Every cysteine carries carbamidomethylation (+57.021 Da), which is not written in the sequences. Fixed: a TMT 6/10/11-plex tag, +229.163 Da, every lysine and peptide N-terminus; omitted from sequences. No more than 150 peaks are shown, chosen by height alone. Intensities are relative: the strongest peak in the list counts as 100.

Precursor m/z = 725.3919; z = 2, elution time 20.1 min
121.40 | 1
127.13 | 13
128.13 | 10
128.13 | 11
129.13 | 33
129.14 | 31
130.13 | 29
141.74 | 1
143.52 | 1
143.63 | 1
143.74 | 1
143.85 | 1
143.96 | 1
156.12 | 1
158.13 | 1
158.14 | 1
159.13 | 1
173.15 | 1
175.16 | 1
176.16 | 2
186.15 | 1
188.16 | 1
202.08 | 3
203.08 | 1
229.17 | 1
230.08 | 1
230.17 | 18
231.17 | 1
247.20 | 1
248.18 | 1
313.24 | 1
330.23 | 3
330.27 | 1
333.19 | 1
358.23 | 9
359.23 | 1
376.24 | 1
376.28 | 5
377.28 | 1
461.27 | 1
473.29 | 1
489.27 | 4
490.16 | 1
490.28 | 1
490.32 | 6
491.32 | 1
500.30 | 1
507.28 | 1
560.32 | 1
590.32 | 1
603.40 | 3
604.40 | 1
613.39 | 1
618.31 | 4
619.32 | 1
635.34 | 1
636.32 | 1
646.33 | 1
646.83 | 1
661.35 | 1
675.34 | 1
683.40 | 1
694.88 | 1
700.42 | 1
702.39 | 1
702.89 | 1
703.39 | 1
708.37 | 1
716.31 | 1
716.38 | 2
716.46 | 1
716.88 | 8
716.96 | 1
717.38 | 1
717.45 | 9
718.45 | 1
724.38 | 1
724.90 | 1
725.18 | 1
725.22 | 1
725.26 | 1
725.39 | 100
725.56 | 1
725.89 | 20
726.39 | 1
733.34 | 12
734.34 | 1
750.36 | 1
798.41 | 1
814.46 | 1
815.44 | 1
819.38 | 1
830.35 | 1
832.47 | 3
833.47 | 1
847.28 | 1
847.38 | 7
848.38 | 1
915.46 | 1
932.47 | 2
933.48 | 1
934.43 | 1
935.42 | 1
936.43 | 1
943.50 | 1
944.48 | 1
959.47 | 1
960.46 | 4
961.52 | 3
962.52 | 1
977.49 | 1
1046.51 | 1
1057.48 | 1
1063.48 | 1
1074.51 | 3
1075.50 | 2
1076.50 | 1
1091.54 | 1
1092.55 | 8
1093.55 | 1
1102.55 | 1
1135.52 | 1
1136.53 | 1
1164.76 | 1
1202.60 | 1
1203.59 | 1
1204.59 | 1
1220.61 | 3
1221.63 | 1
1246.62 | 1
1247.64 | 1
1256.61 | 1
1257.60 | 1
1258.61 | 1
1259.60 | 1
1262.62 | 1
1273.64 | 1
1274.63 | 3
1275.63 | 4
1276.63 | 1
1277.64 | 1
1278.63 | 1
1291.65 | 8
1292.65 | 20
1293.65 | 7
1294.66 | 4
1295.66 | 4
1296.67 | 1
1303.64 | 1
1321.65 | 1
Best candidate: QMEDNINK (secure)
Molecular formula: C55[13C]8H106N14[15N]2O20S | Calculated mass: 1448.7699 Da | Precursor mass error: -0.5 ppm | Matched intensity: 80% | Bond coverage: 7 of 7 | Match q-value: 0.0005 | Precursor neutral mass: 1448.769 Da | Order taken from the database: none
Fragment ions:
725.39,prec 2+
129.13,tag reporter
129.14,tag reporter
130.13,tag reporter
725.89,prec 2+ M+1
230.17,intact tag
127.13,tag reporter
733.34,b4
128.13,tag reporter
128.13,tag reporter
717.45,y4
358.23,b1
716.88,prec-NH3 2+
1092.55,y7
847.38,b5
490.32,y2
376.28,y1
960.46,b6
618.31,b3
489.27,b2
330.23,a1
832.47,y5
961.52,y6
1074.51,b7
603.40,y3
716.38,prec-H2O 2+
932.47,a6
1093.55,y7 M+1
700.42,y4-NH3
717.38,prec-NH3 2+ M+1
734.34,b4 M+1
461.27,a2
718.45,y4 M+1
473.29,y2-NH3
848.38,b5 M+1
590.32,a3
231.17,intact tag M+1
726.39,prec 2+ M+2
943.50,y6-H2O
1046.51,a7
962.52,y6 M+1
819.38,a5
833.47,y5 M+1
491.32,y2 M+1
815.44,y5-NH3
359.23,b1 M+1
830.35,b5-NH3
490.28,b2 M+1
1057.48,b7-NH3
619.32,b3 M+1
814.46,y5-H2O
490.16,internal MEDN
944.48,y6-NH3
716.31,b4-NH3
377.28,y1 M+1
933.48,a6 M+1
604.40,y3 M+1
230.08,internal DN

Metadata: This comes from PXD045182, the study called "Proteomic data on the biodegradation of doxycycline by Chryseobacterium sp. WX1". organism=Chryseobacterium sp. P567. Experimental condition: strain: WX1; material: cells; time: 24 h; medium: doxycycline degradation medium. Protease used: trypsin. Instrument: Orbitrap Exploris 480 (fragmentation by HCD).